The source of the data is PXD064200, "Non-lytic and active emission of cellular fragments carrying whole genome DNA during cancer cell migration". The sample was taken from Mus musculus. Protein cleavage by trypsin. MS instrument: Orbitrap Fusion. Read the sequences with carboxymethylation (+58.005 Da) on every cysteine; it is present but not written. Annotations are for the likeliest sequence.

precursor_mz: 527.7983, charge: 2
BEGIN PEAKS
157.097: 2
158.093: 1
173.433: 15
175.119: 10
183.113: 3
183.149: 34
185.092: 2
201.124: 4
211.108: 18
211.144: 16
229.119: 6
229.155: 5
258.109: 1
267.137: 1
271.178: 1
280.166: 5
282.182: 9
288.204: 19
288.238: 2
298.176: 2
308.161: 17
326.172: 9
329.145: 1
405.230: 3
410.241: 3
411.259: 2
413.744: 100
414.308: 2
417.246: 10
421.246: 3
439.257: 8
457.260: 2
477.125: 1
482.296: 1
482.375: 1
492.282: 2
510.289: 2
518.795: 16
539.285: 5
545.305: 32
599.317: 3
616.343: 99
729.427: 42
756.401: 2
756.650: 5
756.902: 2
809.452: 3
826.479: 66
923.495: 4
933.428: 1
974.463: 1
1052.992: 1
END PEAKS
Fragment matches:
* 175.119 = y1
* 288.204 = y2
* 417.246 = y3
* 545.305 = y4
* 616.343 = y5
* 729.427 = y6
* 826.479 = y7
* 413.744 = y7²⁺
* 457.260 = y8²⁺
* 229.119 = b2
* 326.172 = b3
* 439.257 = b4
* 510.289 = b5
* 158.093 = y1-NH3
* 271.178 = y2-NH3
* 599.317 = y5-NH3
* 809.452 = y7-NH3
* 405.230 = y7-NH3²⁺
* 211.108 = b2-H2O
* 308.161 = b3-H2O
* 421.246 = b4-H2O
* 492.282 = b5-H2O
* 201.124 = a2
* 298.176 = a3
* 411.259 = a4
* 482.296 = a5
* 518.795 = p-H2O²⁺
* 157.097 = int(SP-CO)
* 183.149 = int(PL-CO)
* 185.092 = int(SP)
* 211.144 = int(PL)
* 258.109 = int(QE)
* 282.182 = int(PLA)
* 329.145 = int(AQE)
* 410.241 = int(PLAQ)
* 539.285 = int(PLAQE)
Peptide: (fo)-LSPLAQELR (medium) / LS(fo)PLAQELR (very low)
Protein: Apolipoprotein A-I (APOA1, P15497) | Residues: 164-172 | Species: Bos taurus